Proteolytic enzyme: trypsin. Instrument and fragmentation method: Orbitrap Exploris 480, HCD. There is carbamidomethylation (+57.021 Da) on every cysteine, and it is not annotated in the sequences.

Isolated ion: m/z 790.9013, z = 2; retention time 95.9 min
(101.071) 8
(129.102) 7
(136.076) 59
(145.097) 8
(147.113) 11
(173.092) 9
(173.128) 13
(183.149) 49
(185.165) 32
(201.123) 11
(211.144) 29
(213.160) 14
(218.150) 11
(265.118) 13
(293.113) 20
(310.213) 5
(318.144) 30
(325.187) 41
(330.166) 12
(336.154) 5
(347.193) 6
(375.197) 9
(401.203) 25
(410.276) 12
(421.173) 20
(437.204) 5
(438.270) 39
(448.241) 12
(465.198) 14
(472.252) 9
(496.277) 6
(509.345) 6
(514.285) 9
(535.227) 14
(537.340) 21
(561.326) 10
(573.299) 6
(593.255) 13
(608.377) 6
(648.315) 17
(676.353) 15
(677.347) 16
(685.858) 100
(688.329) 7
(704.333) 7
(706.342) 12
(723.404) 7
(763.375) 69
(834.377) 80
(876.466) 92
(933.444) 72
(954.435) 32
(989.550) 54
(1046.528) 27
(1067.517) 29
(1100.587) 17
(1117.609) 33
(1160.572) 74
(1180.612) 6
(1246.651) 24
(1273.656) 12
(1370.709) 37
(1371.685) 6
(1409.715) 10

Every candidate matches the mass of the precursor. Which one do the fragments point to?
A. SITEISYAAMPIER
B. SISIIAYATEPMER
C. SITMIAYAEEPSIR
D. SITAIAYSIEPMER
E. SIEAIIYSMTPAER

SIEAIIYSMTPAER, choice E. How many b and y ions match? 2 for A, 1 for B, 2 for C, 1 for D and 11 for E.

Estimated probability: 99%
Annotated peaks:
Imm-Y: 136.076
a2: 173.128
b2: 201.123
b3: 330.166
y3: 375.197
b4: 401.203
y4: 472.252
b5-H2O: 496.277
b5: 514.285
y5: 573.299
y6: 704.333
y8: 954.435
y9: 1067.517
y10: 1180.612
Further peaks fit a co-eluting peptide: ATYEQILSDLTEAK, charge 2, m/z 791.40; its peaks: y1 147.113, b2 173.092, y2 218.150, b3 336.154, y3 347.193, y4 448.241, b4 465.198, y5 561.326, b5 593.255, y6 676.353, b6 706.342, y8 876.466, y9 989.550, y10 1117.609, y11 1246.651, y12 1409.715